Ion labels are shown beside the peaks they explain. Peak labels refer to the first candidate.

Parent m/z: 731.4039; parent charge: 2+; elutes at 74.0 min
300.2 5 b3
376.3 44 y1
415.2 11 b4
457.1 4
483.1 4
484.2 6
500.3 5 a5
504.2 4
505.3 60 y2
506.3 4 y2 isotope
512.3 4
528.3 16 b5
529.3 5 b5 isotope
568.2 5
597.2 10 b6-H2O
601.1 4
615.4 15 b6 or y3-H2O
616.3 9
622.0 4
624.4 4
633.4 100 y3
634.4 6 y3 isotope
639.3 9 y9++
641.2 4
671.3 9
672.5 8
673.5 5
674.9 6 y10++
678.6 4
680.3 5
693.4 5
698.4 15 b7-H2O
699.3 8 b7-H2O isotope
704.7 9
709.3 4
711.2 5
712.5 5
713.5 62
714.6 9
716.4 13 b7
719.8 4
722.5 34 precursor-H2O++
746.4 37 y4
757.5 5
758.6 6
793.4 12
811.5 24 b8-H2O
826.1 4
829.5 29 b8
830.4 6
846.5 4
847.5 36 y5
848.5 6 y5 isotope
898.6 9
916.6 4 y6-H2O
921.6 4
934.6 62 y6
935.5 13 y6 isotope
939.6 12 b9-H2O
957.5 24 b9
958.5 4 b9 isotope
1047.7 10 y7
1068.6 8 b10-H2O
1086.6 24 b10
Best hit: LADDLSTLQEK(+229.16) (very high)
Mods: a TMT 6/10/11-plex tag on K11
Formula: C60[13C]4H109N14[15N]O23
Explained intensity: 74%
Observed mass: 1460.793 Da
Residues the ladder does not order: none

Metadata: The biological source of the sample is Homo sapiens. Experimental condition: strain: SH-SY5Y; material: cell lysate; extract: streptavidin enrichment of probe-labelled proteins. Proteolysis was carried out with trypsin. Fragmentation: CID; instrument: Orbitrap Fusion Lumos. Fragment masses are of low resolution, good to about 0.5 m/z.